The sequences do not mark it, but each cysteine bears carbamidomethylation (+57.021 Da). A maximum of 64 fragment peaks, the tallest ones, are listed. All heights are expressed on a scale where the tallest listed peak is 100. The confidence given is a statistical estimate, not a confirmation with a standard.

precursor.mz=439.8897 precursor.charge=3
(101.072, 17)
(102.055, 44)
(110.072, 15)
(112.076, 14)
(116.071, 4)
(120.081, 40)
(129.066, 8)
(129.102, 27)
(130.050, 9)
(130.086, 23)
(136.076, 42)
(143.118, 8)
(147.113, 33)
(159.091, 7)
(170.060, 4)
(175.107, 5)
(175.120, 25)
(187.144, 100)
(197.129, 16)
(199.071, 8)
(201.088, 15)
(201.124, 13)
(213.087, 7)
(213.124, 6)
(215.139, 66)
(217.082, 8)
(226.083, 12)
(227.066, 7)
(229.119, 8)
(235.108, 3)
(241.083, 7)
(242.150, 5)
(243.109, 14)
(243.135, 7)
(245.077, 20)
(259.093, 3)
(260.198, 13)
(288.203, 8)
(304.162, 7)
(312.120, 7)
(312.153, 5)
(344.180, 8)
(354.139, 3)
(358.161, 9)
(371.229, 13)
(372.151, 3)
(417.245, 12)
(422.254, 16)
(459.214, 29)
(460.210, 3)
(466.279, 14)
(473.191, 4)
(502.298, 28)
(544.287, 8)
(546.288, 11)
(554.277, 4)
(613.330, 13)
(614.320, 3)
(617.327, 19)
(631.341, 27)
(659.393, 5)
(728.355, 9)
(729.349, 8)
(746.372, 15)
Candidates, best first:
#1 TIEDLDENQLK (99%)
Mods: none; Formula: C55H92N14O23; Theoretical neutral mass: 1316.6460 Da; Mass error: +1.0 ppm; Backbone bonds with an ion: 8 of 10; Protein match: Damage-control phosphatase ARMT1 (ARMT1, Q9H993); Order not shown by the fragments: T1-I2, N8-Q9
Annotated peaks: 101.072: immonium Q; 102.055: immonium E; 129.102: y1-H2O; 130.086: y1-NH3; 147.113: y1; 187.144: a2; 197.129: b2-H2O; 201.124: int(DL-CO); 215.139: b2; 217.082: int(ED-CO); 227.066: int(ED-H2O); 229.119: int(DL); 242.150: int(QL); 243.109: int(NQ); 243.135: int(IE); 245.077: int(ED); 260.198: y2; 344.180: b3; 354.139: int(ENQ-H2O); 358.161: int(IED); 371.229: y3-NH3; 372.151: int(ENQ); 459.214: b4; 473.191: int(EDLD); 502.298: y4; 554.277: b5-H2O; 613.330: y5-H2O; 614.320: y5-NH3; 631.341: y5; 728.355: y6-H2O; 729.349: y6-NH3; 746.372: y6

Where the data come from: Sample origin: Homo sapiens. Proteins were subjected to digestion with trypsin. Fragmentation was done with HCD.